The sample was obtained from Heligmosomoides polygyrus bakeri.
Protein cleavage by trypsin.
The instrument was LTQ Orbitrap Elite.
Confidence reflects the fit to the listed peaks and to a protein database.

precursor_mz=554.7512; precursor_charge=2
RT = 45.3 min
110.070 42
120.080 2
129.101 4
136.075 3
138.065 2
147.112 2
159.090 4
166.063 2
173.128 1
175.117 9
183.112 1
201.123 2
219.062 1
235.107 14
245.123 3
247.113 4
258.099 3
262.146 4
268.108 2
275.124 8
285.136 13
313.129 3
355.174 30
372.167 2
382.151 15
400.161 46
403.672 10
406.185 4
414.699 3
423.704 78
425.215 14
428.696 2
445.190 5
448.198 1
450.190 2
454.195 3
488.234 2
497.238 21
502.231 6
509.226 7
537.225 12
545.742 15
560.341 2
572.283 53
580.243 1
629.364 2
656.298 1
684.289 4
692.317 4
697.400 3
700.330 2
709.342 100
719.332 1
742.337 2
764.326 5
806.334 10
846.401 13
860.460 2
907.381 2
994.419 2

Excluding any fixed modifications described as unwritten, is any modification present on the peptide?
None.

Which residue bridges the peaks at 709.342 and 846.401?
Here the gap is 137.059, a match for histidine (H) with its residue mass of 137.059.

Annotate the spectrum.
709.342 y5, 423.704 y6++, 572.283 y4, 400.161 b3, 110.070 immonium H, 355.174 y5++, 497.238 y7++, 382.151 b3-H2O, 545.742 prec-H2O++, 425.215 y3, 235.107 a2, 846.401 y6, 285.136 internal-FH, 537.225 b4, 175.117 y1, 275.124 internal-HH, 509.226 a4, 692.317 y5-NH3, 684.289 b5, 136.075 immonium Y, 414.699 y6-H2O++, 245.123 y2-NH3, 372.167 a3, 120.080 immonium F, 488.234 y7-H2O++, 656.298 a5, 448.198 internal-HFY

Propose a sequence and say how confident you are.
DFHHFYSR
Confidence in the match: firm

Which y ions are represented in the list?
y1, y3, y4, y5, y6 and y7.

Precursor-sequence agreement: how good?
theoretical_mz=554.7516; error=-0.7 ppm.